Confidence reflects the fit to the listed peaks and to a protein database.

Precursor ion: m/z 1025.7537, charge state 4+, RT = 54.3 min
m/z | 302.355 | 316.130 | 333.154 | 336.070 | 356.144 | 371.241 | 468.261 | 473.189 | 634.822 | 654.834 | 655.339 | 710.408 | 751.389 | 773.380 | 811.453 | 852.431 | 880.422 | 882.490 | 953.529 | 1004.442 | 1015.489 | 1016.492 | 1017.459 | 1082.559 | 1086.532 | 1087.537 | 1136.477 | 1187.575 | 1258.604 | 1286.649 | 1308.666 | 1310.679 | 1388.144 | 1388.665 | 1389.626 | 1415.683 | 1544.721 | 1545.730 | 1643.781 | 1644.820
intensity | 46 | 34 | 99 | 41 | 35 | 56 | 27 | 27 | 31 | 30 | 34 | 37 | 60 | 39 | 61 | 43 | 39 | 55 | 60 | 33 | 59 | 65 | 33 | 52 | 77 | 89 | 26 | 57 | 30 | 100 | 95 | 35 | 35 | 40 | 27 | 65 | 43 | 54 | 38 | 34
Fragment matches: 316.130 [b_3-NH3], 333.154 [b_3], 356.144 [int(PEE)], 468.261 [y_9-H2O++], 654.834 [y_12++], 655.339 [y_12++ M+1], 710.408 [y_6], 811.453 [y_7], 882.490 [y_8], 953.529 [y_9], 1082.559 [y_10], 1308.666 [y_12], 1388.144 [b_25-NH3++]
Match: QGFPIIFHGVMGKDEREGNSPSFFNPEEAATVTSYLK [toss-up, 60%]
Precursor neutral mass: 4098.986 Da

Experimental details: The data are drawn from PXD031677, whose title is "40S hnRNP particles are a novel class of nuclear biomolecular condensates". Sample: Homo sapiens. Peptides were produced with trypsin as the protease.